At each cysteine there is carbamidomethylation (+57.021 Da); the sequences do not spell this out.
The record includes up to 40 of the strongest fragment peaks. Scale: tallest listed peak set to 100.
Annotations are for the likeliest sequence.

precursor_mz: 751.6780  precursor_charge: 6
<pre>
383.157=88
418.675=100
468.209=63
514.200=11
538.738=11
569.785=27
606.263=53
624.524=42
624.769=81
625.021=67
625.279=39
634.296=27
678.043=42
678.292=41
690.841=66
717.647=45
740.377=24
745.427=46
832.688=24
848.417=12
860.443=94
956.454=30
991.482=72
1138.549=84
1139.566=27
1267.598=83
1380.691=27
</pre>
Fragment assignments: y6 745.427, y7 860.443, y8 991.482, y9 1138.549, y9(2+) 569.785, y10 1267.598, y10(2+) 634.296, y11 1380.691, y11(2+) 690.841, y12(2+) 740.377, y14(2+) 848.417, y16(2+) 956.454, b4 514.200, b7(2+) 383.157, b8(2+) 418.675, b9(2+) 468.209, b11(2+) 606.263, b20(3+) 717.647
Best match: HNFDGGHAVFELADGGHHDHMVNVDTSEVIEFMDAEIEKR
Assignment confidence: probable
Chemical formula: C194H286N56O65S2; Theoretical neutral mass: 4504.0237 Da; Bond coverage: 15 of 39; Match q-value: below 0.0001; From protein: Ferric uptake regulation protein (fur, A5W9A6)

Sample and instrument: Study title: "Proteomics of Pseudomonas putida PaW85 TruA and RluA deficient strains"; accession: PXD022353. In terms of species, the sample is from Pseudomonas putida KT2440. The sample: strain: PaW85 (KT2440 isogenic); material: whole cells; genotype: rluA deletion; medium: M9 glucose + casamino acids; time: mid-log phase. The protease here was trypsin. Run on LTQ Orbitrap XL.